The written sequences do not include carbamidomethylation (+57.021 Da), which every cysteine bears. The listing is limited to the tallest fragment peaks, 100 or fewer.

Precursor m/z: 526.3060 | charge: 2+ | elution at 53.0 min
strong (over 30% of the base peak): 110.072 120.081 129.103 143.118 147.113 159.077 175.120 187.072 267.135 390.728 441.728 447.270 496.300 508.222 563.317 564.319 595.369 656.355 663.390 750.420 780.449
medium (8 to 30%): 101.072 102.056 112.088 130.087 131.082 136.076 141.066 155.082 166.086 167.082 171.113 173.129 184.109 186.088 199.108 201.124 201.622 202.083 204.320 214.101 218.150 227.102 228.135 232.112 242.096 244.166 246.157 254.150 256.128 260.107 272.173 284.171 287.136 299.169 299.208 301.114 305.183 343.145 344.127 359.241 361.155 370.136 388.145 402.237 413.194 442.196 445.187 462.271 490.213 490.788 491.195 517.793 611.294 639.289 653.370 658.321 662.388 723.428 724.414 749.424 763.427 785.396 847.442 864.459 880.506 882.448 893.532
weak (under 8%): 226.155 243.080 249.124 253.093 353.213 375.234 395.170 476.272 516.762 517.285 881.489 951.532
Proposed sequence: ASIGQVHLAR
Confidence in the match: secure, 99%
Chemical formula: C45H78N16O13; Calculated mass: 1050.5934 Da; Mass error: +3.8 ppm; Taxon: Homo sapiens; Measured neutral mass: 1050.597 Da
Assignments: [(780.45, "y(7)"), (159.08, "b(2)"), (175.12, "y(1)"), (496.30, "y(4)"), (110.07, "immonium H"), (595.37, "y(5)"), (390.73, "y(7)^2"), (447.27, "y(8)^2"), (101.07, "immonium Q"), (244.17, "a(3)"), (490.79, "y(9)^2"), (893.53, "y(8)"), (723.43, "y(6)"), (254.15, "b(3)-18"), (359.24, "y(3)"), (246.16, "y(2)"), (131.08, "a(2)"), (112.09, "immonium R-17"), (141.07, "b(2)-18"), (763.43, "y(7)-17"), (517.79, "precursor-17^2")]

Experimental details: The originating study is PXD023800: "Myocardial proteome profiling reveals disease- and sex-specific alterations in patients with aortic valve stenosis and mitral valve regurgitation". Taxon: Homo sapiens. Experimental condition: run type: pooled QC; method: Q Exactive HF-X, label-free data-dependent acquisition, unfractionated. Proteolysis was carried out with trypsin. The peptide ions were fragmented by HCD.